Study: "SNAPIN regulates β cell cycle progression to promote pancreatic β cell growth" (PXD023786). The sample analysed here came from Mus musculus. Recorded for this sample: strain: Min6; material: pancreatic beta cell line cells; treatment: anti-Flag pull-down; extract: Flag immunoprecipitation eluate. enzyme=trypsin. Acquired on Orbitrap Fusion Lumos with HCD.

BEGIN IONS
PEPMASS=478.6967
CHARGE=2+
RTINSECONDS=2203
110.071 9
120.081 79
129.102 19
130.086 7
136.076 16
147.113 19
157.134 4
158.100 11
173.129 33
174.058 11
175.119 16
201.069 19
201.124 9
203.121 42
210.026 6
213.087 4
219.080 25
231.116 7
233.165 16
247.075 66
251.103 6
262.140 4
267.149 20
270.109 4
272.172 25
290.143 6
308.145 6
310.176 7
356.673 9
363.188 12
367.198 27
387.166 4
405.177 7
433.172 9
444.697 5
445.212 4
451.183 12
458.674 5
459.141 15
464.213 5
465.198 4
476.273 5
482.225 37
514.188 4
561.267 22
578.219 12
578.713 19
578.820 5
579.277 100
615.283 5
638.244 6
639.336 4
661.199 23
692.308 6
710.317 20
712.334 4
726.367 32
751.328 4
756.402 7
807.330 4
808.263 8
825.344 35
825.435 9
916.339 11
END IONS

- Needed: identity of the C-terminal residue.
  The residue is lysine (K).

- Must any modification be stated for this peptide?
  Negative.

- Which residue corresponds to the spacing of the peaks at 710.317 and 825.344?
  A difference of 115.027 is observed; it matches aspartate (D), residue mass 115.027.

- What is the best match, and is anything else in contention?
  {"MDMSMVDK": "99%"}

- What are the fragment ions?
  129.10 [y_1-H2O], 130.09 [y_1-NH3], 147.11 [y_1], 219.08 [a_2], 247.08 [b_2], 262.14 [y_2], 290.14 [y_5^2], 433.17 [internal SMVD], 561.27 [y_5-H2O], 579.28 [y_5], 692.31 [y_6-H2O], 710.32 [y_6], 807.33 [y_7-H2O], 825.34 [y_7]

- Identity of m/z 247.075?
  m/z 247.075 is due to b_2, that is, the first 2 residues (MD), charge 1+.

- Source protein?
  Coiled-coil domain-containing protein 40 (Ccdc40, Q8BI79), residues 678 to 685.

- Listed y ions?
  y1, y2, y5, y6 and y7.

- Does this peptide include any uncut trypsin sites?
  Zero missed sites.